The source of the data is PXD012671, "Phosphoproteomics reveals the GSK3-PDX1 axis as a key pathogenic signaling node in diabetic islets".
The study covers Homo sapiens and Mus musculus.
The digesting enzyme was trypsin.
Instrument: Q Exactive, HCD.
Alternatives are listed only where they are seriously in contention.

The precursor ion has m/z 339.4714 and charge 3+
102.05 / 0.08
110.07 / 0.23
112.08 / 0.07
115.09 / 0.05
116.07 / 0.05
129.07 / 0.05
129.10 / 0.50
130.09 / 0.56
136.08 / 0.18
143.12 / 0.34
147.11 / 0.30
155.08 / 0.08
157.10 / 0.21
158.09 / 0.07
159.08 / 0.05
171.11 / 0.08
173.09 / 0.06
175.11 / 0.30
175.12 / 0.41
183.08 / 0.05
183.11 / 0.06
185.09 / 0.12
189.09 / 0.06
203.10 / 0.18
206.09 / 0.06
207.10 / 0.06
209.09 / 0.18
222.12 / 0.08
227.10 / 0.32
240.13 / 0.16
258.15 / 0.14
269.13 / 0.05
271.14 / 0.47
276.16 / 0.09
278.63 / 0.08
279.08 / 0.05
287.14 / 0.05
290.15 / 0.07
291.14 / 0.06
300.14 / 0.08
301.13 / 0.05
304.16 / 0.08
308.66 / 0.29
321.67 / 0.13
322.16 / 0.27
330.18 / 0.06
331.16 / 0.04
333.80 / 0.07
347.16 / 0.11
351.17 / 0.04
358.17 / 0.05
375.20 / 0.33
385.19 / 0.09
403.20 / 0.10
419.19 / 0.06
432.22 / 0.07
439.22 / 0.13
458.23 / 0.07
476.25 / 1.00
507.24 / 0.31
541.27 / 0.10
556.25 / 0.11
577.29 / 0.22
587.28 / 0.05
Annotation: 175.12 (y1); 110.07 (imm(H)); 136.08 (imm(Y)); 556.25 (y4); 347.16 (y5 2+); 102.05 (imm(E)); 278.63 (y4 2+); 290.15 (y2); 333.80 (p-NH3 3+); 158.09 (y1-NH3); 419.19 (y3)
Proposed peptide: C(+57.02)YHHEDR [probable, 90%]
Precursor mass error: -0.6 ppm; Backbone bonds with an ion: 5 of 6; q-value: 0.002; Observed mass: 1015.392 Da; Order taken from the database: C1-Y2